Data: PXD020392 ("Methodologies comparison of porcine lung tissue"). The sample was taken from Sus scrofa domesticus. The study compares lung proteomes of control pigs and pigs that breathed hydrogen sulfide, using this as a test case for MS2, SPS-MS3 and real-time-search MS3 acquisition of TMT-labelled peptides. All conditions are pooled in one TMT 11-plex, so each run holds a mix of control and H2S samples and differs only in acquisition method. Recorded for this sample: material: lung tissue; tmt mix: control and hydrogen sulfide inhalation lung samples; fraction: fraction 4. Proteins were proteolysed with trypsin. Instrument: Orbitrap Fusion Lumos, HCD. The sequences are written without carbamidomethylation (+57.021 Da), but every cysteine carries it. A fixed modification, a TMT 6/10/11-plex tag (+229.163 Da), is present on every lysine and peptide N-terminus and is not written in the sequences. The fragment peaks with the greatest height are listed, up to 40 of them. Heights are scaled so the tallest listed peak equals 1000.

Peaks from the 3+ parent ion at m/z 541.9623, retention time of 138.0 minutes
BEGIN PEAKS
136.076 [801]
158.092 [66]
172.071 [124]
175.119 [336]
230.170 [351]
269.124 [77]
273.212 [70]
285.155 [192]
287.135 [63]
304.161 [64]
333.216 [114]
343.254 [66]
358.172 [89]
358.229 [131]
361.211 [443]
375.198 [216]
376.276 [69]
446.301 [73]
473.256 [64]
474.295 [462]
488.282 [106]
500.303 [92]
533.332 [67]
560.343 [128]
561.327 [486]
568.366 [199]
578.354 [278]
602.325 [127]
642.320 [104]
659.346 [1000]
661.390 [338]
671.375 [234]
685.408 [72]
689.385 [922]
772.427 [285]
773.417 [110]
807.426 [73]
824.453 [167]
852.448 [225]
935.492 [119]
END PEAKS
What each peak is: 659.346 (y6+), 689.385 (b4+), 136.076 (Y immonium), 561.327 (b3+), 474.295 (b2+), 361.211 (b1+), 230.170 (tag ion), 661.390 (a4+), 175.119 (y1+), 772.427 (y7+), 671.375 (b4-H2O+), 852.448 (b5+), 375.198 (y3+), 285.155 (int(LGN)), 824.453 (a5+), 602.325 (y5+), 172.071 (int(GN)), 935.492 (y8+), 333.216 (a1+), 488.282 (y4+), 642.320 (y6-NH3+), 358.172 (y3-NH3+), 446.301 (a2+), 533.332 (a3+), 158.092 (y1-NH3+), 304.161 (y2+), 287.135 (y2-NH3+)
ID: MLSQYLGNIAER (prob. 99%)
Modifications: only the fixed ones | Calculated monoisotopic mass: 1622.8653 Da | Precursor mass error: -0.2 ppm | Intensity explained: 84% | Bonds covered: 11 of 11 | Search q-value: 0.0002